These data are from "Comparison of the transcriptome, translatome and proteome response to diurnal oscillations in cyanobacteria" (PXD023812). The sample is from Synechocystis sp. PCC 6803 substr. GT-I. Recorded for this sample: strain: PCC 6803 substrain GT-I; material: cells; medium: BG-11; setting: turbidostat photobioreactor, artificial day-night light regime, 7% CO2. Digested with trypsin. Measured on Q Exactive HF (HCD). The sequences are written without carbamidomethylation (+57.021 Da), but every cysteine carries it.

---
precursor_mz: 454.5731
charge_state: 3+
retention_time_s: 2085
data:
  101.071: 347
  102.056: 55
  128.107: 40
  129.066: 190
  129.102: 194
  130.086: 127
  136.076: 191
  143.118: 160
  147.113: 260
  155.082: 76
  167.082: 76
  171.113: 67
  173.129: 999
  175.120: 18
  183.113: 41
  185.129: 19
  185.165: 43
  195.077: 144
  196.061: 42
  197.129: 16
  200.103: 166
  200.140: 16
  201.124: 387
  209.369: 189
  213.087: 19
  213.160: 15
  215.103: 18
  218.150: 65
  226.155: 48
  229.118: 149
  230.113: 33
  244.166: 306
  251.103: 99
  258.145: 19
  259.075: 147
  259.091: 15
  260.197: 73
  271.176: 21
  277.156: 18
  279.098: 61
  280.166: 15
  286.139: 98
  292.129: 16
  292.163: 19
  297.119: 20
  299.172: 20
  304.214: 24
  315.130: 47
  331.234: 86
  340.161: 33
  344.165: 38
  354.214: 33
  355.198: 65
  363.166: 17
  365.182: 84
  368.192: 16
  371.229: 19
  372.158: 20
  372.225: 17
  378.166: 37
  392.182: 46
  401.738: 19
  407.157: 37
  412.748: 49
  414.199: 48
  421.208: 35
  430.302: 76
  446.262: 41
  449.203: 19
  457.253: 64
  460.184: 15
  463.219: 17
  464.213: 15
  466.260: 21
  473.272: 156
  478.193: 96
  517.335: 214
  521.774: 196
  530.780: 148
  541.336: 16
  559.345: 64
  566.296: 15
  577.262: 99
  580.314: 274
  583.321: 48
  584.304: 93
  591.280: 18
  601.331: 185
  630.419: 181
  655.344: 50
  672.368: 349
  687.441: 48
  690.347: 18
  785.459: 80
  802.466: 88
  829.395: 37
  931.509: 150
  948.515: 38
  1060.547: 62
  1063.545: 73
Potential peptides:
  GAAVDYLAQTQPK | 0.99
Molecular formula: C60H96N16O20; Precursor mass error: -0.9 ppm; Share of listed intensity explained: 38%; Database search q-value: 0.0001; Organism: Synechocystis sp.
What each peak is: y6 (672.368) | a2 (101.071) | y2 (244.166) | y1 (147.113) | y1-H2O (129.102) | Imm-Y (136.076) | b2 (129.066) | y5 (601.331) | b3 (200.103) | y4 (473.272) | y1-NH3 (130.086) | b6 (577.262) | internal-AVD (286.139) | y5-NH3 (584.304) | y7 (785.459) | y9 (1063.545) | y3-NH3 (355.198) | y6-NH3 (655.344) | y5-H2O (583.321) | b5 (414.199) | y2-H2O (226.155) | internal-DYL (392.182) | y8 (948.515) | internal-VDY (378.166) | y3-H2O (354.214) | a4 (271.176) | b4 (299.172) | internal-AVDY (449.203) | y5-H2O(2+) (292.163) | b7 (690.347) | y3 (372.225) | internal-DYLA (463.219)
Probably mixed in: SLVEEDKLDLAK (3+), giving b2 (201.124) | y2 (218.150) | y3 (331.234) | y4 (446.262) | y5 (559.345) | y6 (687.441) | y7 (802.466) | y8 (931.509) | y9 (1060.547)